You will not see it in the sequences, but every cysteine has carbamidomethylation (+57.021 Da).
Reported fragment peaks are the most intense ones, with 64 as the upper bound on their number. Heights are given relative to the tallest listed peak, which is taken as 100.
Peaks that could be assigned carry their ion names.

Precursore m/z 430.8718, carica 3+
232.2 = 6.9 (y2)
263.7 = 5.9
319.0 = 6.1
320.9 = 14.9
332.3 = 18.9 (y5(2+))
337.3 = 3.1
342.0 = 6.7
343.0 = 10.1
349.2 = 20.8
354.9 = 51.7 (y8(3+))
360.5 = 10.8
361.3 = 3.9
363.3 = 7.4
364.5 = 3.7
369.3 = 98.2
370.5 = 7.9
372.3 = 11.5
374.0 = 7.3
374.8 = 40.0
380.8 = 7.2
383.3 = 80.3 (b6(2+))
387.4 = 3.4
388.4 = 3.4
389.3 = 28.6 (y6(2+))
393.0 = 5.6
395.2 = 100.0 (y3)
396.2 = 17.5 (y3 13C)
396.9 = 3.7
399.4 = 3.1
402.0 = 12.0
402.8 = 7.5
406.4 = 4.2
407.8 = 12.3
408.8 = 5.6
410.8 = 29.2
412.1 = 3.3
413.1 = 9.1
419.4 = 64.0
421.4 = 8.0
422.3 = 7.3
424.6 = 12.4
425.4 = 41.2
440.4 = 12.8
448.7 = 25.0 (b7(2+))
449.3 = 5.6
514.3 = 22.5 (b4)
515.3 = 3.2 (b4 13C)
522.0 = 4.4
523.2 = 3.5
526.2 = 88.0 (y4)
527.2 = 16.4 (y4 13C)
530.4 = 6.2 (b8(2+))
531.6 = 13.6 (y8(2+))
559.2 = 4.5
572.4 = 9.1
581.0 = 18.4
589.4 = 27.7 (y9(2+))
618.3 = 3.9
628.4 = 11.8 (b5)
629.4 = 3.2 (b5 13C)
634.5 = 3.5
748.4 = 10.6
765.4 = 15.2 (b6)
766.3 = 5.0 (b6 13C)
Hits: {"IDRENHMYGR": "99%"}
Modifications: none | Elemental formula: C53H83N19O17S | Calculated monoisotopic mass: 1289.5935 Da | Precursor error: +0.1 ppm | Intensity explained: 48% | Backbone bonds with an ion: 7 of 9 | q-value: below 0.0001 | Protein match: Conserved virulence factor B (cvfB, Q99U93) | Protein positions: 129-138 | Species: Staphylococcus aureus | Stretches of unproven order: R3-E4, G9-R10

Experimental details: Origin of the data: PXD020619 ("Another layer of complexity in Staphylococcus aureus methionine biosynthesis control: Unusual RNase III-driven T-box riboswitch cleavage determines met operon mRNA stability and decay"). Derived from Staphylococcus aureus subsp. aureus str. Newman. Glass-bead lysis, TCEP reduction, iodoacetamide alkylation, tryptic in-solution digest, C18 ZipTip desalting; nanoLC (20 cm C18, 180 min acetonitrile gradient) on Orbitrap Elite/Velos Pro, full scan at 60,000 resolution, top-20 CID MS/MS in ion trap. Recorded for this sample: strain: Newman; material: cells; medium: chemically defined medium without methionine; treatment: methionine addition after methionine deprivation; dose: 10 mM methionine; time: 240 min after methionine addition; method: Orbitrap Elite, label-free. Enzyme: trypsin. Ions fragmented via CID. Fragment masses are of low resolution, good to about 0.5 m/z.